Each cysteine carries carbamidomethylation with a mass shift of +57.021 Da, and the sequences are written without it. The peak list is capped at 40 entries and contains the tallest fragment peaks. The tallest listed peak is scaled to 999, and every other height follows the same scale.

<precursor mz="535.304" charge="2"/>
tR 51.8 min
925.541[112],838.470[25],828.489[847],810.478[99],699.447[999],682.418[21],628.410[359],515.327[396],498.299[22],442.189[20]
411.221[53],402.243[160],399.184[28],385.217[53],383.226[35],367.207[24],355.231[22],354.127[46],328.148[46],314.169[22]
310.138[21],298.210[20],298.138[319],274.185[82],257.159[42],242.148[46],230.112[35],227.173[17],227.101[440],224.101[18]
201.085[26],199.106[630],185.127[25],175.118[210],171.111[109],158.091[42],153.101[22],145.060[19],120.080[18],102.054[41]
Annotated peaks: y1 +R 175.12 | y2 +V 274.19 | y3 +Q 402.24 | y4 +L 515.33 | y5 +L 628.41 | y6 +A 699.45 | y7 +E 828.49 | y8 +P 925.54 | b1 +(+43.01)-T 145.06 | b4 +PEA 442.19 | y1-NH3 158.09 | y2-NH3 257.16 | y3-NH3 385.22 | y4-NH3 498.30 | y6-NH3 682.42 | y7-H2O 810.48 | b2-H2O 224.10 | int(AL) 185.13 | int(PE-CO) 199.11 | int(EA) 201.09 | int(PE) 227.10 | int(LL) 227.17 | int(LQ) 242.15 | int(PEA) 298.14 | int(ALL) 298.21 | int(EAL) 314.17 | int(LLQ) 355.23 | int(PEAL) 411.22 | E immonium 102.05
Top hit: (+43.01)-TPEALLQVR
Conf.: 99%
Other candidates: none
Chemical formula: C46H80N14O15
Calculated monoisotopic mass: 1068.5928 Da
Share of listed intensity explained: 93%
Cleavages seen: 8 of 8
Measured neutral mass: 1068.593 Da
Order not shown by the fragments: none

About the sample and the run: Sample organism: Homo sapiens. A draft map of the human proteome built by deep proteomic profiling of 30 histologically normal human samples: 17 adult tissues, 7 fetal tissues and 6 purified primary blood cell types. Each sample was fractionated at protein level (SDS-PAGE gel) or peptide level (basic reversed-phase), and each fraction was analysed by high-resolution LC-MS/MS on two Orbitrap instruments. Experimental condition: clinical group: histologically normal; time: adult; material: platelets; extract: basic reversed-phase peptide fractionation; method: basic reversed-phase fractionation, LTQ Orbitrap Velos; fraction: 09. The digestion used trypsin. For these spectra the fragmentation method was HCD.